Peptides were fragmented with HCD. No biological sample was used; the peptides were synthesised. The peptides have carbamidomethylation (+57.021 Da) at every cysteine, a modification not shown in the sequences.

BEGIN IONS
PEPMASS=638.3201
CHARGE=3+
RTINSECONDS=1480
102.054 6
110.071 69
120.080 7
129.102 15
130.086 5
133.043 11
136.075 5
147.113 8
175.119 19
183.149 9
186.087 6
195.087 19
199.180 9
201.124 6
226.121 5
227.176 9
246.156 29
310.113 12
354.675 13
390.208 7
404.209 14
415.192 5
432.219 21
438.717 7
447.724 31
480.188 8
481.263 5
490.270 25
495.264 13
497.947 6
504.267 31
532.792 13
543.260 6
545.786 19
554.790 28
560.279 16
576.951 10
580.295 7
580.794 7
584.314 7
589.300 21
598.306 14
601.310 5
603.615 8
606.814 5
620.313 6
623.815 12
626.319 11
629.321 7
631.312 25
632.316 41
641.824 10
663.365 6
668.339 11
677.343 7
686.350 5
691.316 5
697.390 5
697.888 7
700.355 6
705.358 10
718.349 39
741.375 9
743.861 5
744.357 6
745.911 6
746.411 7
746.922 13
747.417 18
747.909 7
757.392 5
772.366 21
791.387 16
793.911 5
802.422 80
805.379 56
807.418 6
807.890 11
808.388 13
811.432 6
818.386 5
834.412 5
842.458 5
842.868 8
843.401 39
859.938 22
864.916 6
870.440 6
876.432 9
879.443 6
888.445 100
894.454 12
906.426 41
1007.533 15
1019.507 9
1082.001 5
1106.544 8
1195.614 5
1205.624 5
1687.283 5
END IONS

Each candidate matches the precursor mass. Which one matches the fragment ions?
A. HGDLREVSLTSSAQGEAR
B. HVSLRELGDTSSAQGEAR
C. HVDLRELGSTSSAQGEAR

Candidate A, HGDLREVSLTSSAQGEAR. Count of matched b and y ions: 30 for A, 18 for B and 18 for C.

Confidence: firm, 99%
Annotated peaks: y1 = 175.119, y2 = 246.156, y4 = 432.219, y5 = 560.279, y6 = 631.312, y7 = 718.349, y8 = 805.379, y9 = 906.426, y10 = 1019.507, y11 = 1106.544, y12 = 1205.624, y15(2+) = 802.422, y16(2+) = 859.938, y17(2+) = 888.445, b2 = 195.087, b3 = 310.113, b6(2+) = 354.675, b7 = 807.418, b7(2+) = 404.209, b8 = 894.454, b8(2+) = 447.724, b9 = 1007.533, b9(2+) = 504.267, b10(2+) = 554.790, b11 = 1195.614, b11(2+) = 598.306, b12(2+) = 641.824, b13(2+) = 677.343, b14(2+) = 741.375, b16(2+) = 834.412, y4-NH3 = 415.192, y5-NH3 = 543.260, y15-NH3(2+) = 793.911, y17-H2O(2+) = 879.443, b6-NH3 = 691.316, b8-H2O = 876.432, b8-H2O(2+) = 438.717, b9-H2O(2+) = 495.264, b10-H2O(2+) = 545.786, b11-H2O(2+) = 589.300, b13-H2O(2+) = 668.339, precursor-H2O(3+) = 632.316, internal QG = 186.087, internal SL = 201.124, imm. E = 102.054, imm. H = 110.071